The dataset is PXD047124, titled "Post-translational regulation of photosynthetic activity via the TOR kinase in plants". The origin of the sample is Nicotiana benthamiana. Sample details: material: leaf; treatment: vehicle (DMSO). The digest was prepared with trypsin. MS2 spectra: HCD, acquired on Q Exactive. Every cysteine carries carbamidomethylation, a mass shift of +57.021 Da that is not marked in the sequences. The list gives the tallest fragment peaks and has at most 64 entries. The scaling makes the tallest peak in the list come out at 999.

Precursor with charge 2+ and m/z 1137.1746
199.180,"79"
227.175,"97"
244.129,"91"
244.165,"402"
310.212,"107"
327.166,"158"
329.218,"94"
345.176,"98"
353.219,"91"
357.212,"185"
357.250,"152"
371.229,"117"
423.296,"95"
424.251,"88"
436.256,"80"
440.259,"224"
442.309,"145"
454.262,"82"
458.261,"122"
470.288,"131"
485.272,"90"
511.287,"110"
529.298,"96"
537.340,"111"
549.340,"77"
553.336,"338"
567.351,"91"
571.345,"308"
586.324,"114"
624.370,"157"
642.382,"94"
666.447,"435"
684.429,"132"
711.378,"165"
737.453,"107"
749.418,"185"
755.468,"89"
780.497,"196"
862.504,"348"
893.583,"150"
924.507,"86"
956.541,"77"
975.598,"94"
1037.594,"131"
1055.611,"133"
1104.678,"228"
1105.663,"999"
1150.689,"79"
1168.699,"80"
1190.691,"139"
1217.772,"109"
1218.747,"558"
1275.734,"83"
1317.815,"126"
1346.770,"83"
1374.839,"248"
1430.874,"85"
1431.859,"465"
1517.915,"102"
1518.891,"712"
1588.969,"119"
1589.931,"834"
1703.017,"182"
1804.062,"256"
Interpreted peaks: 199.180 = a2, 227.175 = b2, 244.129 = internal SGV, 244.165 = y2, 310.212 = internal VLP, 345.176 = internal SGVT, 353.219 = b4-H2O, 357.212 = internal LSGV, 357.250 = y3, 371.229 = b4, 423.296 = internal PVLL, 553.336 = b6-H2O, 571.345 = b6, 684.429 = b7, 737.453 = b8-H2O, 755.468 = b8, 780.497 = y7, 893.583 = y8, 956.541 = b11, 1037.594 = b12-H2O, 1055.611 = b12, 1105.663 = y10, 1150.689 = b13-H2O, 1168.699 = b13, 1218.747 = y11, 1317.815 = y12, 1374.839 = y13, 1431.859 = y14, 1518.891 = y15, 1589.931 = y16, 1703.017 = y17, 1804.062 = y18
Shortlist:
- LLSGVTIASGGVLPN[Deamidated]INPVLLPK: 0.98
Mods: deamidation on N15 | Elemental formula: C105H181N25O30 | Calculated mass: 2272.3406 Da | Precursor error: -2.6 ppm | Share of listed intensity explained: 64% | Bonds covered: 15 of 22 | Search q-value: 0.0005 | Neutral mass: 2272.335 Da | Order taken from the database: S3-G4, P14-N15, N17-L20, P22-K23